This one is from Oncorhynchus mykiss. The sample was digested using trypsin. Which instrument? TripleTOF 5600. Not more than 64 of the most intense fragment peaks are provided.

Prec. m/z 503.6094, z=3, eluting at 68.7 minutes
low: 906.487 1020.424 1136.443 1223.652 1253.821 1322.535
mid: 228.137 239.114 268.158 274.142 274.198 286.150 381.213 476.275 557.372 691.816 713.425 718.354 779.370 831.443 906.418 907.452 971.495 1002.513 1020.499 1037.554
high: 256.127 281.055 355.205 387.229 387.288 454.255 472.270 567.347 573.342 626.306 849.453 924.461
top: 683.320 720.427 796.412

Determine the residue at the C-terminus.
Lysine, symbol K.

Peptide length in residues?
It contains 14 residues.

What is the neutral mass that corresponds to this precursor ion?
The value is 1507.806 Da, the product of (m/z − 1.00728) and 3.

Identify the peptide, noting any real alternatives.
VVSSVLQLGNMSFK
Estimated probability: 0.99

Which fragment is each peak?
mz,ion
683.32,y6+
796.41,y7+
472.27,b5+
924.46,y8+
626.31,y5+
355.21,b4-H2O+
387.23,int. SSVL
567.35,b6-H2O+
381.21,y3+
1020.50,y9-NH3+
907.45,y8-NH3+
713.43,b7+
274.14,int. VSS
779.37,y7-NH3+
1037.55,y9+
1223.65,y11+

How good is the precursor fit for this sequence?
Calculation gives m/z 503.6096, hence an error of -0.3 ppm.